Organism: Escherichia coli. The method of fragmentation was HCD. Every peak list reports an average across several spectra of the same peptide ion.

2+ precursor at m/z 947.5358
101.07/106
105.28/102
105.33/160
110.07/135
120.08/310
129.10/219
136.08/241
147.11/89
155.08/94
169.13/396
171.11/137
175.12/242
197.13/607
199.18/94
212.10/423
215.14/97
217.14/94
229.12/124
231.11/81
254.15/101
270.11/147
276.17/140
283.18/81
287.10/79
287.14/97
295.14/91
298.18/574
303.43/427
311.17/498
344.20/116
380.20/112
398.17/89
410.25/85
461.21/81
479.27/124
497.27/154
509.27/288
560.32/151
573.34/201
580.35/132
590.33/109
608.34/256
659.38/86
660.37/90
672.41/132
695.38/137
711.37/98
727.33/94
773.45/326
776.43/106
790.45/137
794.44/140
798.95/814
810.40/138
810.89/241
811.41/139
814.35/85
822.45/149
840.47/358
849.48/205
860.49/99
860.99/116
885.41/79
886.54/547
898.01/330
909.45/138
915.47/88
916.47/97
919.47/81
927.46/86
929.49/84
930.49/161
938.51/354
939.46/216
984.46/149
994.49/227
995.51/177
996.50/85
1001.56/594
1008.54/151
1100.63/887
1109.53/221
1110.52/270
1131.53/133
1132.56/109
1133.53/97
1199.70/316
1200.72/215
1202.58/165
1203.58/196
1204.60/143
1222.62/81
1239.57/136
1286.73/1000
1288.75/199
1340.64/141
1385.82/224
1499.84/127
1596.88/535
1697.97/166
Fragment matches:
129.10: y1-18
147.11: y1
169.13: a2
197.13: b2
212.10: int PN
229.12: int DL
298.18: b3
311.17: int PNV
497.27: int PNVSV
509.27: b5
580.35: a6
590.33: b6-18
608.34: b6
695.38: b7
773.45: y6
776.43: b8-18
790.45: y14-17^2
794.44: b8
798.95: y14^2
840.47: y15-18^2
849.48: y15^2
886.54: y7
898.01: y16^2
938.51: prec-18^2
1001.56: y8
1008.54: b10
1100.63: y9
1199.70: y10
1200.72: y10 13C
1286.73: y11
1385.82: y12
1499.84: y13
1596.88: y14
1697.97: y15
Interpretation: VPTPNVSVVDLT(fo)VRLEK (85%) / VPTPNVSVVDLTVRLEK(fo) (15%)
Same sequence; the site is what is uncertain.
Modified residues: formylation on T12
Elemental formula: C84H144N22O27
Intensity explained: 56%
Backbone bonds with an ion: 12 of 16
Source protein: Glyceraldehyde-3-phosphate dehydrogenase A (gapA, P0A9B2)
Position in protein: 233-249